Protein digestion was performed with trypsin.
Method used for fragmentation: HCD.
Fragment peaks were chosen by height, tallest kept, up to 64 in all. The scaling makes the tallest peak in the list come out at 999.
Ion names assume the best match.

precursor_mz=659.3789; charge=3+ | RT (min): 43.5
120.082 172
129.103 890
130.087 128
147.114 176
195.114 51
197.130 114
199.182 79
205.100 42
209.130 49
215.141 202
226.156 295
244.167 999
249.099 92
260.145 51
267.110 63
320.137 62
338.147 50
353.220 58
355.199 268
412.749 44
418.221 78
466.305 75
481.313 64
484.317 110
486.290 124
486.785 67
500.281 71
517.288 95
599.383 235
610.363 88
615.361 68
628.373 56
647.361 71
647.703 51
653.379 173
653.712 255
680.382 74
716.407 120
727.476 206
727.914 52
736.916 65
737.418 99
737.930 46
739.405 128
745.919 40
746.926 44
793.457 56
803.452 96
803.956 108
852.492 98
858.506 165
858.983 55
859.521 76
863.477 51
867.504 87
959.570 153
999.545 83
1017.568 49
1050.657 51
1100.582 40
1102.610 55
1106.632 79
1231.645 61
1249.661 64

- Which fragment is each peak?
  y_1 +K: 147.114
y_2 +P: 244.167
y_4 +IE: 486.290
y_5 +L: 599.383
y_6 +K: 727.476
y_7 +M: 858.506
y_8 +T: 959.570
y_9 +F: 1106.632
y_10++ +L: 610.363
y_12++ +EE: 739.405
y_13++ +K: 803.452
y_14++ +K: 867.504
b_5: 628.373
b_8 +ELF: 1017.568
b_10 +TM: 1249.661
b_12++ +KL: 745.919
y_1-H2O: 129.103
y_1-NH3: 130.087
y_2-H2O: 226.156
y_3-H2O: 355.199
y_14-NH3++: 858.983
b_3-H2O: 353.220
b_4-H2O: 481.313
b_7-H2O: 852.492
b_8-H2O: 999.545
b_8-H2O++: 500.281
b_10-H2O: 1231.645
b_11-H2O++: 680.382
b_12-H2O++: 736.916
b_12-NH3++: 737.418
b_13-H2O++: 793.457
a_2: 215.141
prec-H2O+++: 653.379
prec-NH3+++: 653.712
int. MK: 260.145
int. KLIE: 484.317
imm(F): 120.082
y_13++ isotope: 803.956

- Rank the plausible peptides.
  1. ELKKEELFTMKLIEPK 99%

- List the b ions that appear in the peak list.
  b5, b8, b10 and b12.

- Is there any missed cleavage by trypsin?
  Yes, 3; the enzyme did not cut after K3, K4 and K11.

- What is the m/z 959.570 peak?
  It is y_8 at m/z 959.570: the last 8 residues (TMKLIEPK), charge 1+.

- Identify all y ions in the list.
  y1, y2, y4, y5, y6, y7, y8, y9, y10, y12, y13 and y14.